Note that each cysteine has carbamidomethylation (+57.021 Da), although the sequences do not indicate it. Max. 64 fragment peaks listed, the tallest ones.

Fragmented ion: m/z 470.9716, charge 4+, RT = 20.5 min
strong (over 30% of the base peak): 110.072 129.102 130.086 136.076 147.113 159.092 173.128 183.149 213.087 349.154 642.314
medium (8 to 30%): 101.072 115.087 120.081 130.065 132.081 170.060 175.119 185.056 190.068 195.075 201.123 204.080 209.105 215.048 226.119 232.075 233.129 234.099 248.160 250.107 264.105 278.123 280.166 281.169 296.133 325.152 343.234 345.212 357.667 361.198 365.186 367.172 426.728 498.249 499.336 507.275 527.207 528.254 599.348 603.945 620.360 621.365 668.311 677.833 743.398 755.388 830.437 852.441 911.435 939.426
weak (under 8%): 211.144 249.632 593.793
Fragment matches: 147.11 is y1 +K; 248.16 is y2 +T; 345.21 is y3 +P; 593.79 is y9 2+; 642.31 is y10 2+ +P; 677.83 is y11 2+ +A; 603.95 is y15 3+; 232.08 is b2 +AC; 527.21 is b5 +GTH; 264.11 is b5 2+; 129.10 is y1-H2O; 130.09 is y1-NH3; 204.08 is a2; 278.12 is internal GTH-H2O; 296.13 is internal GTH; 367.17 is internal GTHA; 110.07 is H immonium; 136.08 is Y immonium
Match: ACGTHAPYMRPMYPTK
Estimated probability: 0.99
Chemical formula: C82H125N23O22S3; Calculated mass: 1879.8532 Da; Explained intensity: 43%; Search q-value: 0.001; Measured neutral mass: 1879.857 Da; Order not shown by the fragments: G3-H5, Y8-Y13

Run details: The sample analysed here came from Salmo salar. Recorded for this sample: material: blood serum. Proteolysis was carried out with trypsin. MS2 spectra: HCD, acquired on Q Exactive.